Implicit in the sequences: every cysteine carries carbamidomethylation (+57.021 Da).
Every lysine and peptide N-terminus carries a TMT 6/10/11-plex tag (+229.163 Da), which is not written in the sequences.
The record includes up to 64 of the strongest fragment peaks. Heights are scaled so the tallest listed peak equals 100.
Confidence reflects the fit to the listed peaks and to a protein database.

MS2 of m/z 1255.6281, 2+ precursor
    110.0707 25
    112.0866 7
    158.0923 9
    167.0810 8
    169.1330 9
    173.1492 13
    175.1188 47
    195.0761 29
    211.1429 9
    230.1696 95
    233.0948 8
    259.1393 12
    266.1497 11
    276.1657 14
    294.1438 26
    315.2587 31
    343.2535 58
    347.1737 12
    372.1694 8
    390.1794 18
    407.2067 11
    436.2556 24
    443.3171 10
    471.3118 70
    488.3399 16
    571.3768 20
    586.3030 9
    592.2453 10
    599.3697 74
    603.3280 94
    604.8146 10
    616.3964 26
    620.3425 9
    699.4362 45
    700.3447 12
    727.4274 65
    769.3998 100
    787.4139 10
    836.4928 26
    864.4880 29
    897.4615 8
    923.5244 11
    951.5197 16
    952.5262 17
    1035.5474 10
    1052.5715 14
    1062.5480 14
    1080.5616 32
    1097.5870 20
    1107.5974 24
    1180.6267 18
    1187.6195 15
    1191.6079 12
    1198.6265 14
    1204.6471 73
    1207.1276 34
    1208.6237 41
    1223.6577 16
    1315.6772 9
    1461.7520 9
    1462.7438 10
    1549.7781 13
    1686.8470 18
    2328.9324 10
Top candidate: LQQQHSEQPPLQPS(+79.97)PVMTR (prob. 99%)
Modifications: phosphorylation on S14; Monoisotopic mass: 2509.2351 Da; Mass error: +2.6 ppm; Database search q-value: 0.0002; Protein match: Torsin-1A-interacting protein 1 (TOR1AIP1, Q5JTV8); Position in protein: 130-148; Residues whose order the peaks leave open: P9-S14, P15-V16
Peak labels: imm H = 110.07, imm R-NH3 = 112.09, y1-NH3 = 158.09, y1 = 175.12, int. PL = 211.14, cleaved tag = 230.17, int. MT = 233.09, y2-NH3 = 259.14, y2 = 276.17, a1 = 315.26, b1 = 343.25, y3-NH3 = 390.18, y3 = 407.21, int. QPPL = 436.26, a2 = 443.32, b2 = 471.31, a3 = 571.38, y5-NH3 = 586.30, b3 = 599.37, y5 = 603.33, a4 = 699.44, b4 = 727.43, y7-H3PO4 = 769.40, a5 = 836.49, b5 = 864.49, y8-H3PO4 = 897.46, a6 = 923.52, b6 = 951.52, b6+i = 952.53, a7 = 1052.57, b7-H2O = 1062.55, b7 = 1080.56, y10-H3PO4 = 1107.60, a8 = 1180.63, y11-H3PO4 = 1204.65, b8 = 1208.62, y13-H3PO4 = 1461.75, y13-H3PO4+i = 1462.74

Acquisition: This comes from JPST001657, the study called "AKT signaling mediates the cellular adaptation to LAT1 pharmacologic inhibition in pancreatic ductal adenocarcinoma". This one is from Homo sapiens. Cleaved with trypsin. Mass spectrometer used: Q Exactive.